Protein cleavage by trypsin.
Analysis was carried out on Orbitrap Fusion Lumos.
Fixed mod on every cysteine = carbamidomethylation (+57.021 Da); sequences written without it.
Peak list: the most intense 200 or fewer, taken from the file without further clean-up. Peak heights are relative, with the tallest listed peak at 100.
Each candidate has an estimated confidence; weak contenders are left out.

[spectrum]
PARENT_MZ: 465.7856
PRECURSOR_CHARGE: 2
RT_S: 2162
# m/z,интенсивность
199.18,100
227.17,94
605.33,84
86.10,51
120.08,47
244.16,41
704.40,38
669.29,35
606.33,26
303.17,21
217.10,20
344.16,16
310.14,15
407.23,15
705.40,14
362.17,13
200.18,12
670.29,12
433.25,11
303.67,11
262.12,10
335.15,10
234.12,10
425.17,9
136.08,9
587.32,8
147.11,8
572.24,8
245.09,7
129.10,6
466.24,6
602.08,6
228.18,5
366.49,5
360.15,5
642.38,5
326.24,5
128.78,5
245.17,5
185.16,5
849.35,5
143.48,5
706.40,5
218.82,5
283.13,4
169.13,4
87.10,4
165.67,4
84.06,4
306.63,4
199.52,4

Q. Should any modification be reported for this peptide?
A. Modifications to report: none.

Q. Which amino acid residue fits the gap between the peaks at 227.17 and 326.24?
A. They sit 99.07 apart, and that matches valine (V) (residue mass 99.07).

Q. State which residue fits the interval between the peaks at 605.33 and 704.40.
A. The step is 99.07; valine (V) has residue mass 99.07 and matches it.

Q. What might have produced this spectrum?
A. LLVPTYPK
Certainty: 99%

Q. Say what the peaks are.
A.
147.11,y(1)
244.16,y(2)
407.23,y(3)
605.33,y(5)
303.17,y(5)^2
704.40,y(6)
227.17,b(2)
326.24,b(3)
129.10,y(1)-18
587.32,y(5)-18
199.18,a(2)
344.16,int(PTY-18)
362.17,int(PTY)
86.10,imm L/I
136.08,imm Y
87.10,imm L/I 13C
200.18,a(2) 13C
228.18,b(2) 13C
245.17,y(2) 13C
303.67,y(5)^2 13C
606.33,y(5) 13C
705.40,y(6) 13C
706.40,y(6) 13C2

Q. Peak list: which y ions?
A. y1, y2, y3, y5 and y6.

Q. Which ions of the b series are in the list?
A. b2 and b3.

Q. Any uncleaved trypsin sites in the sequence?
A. No missed cleavages.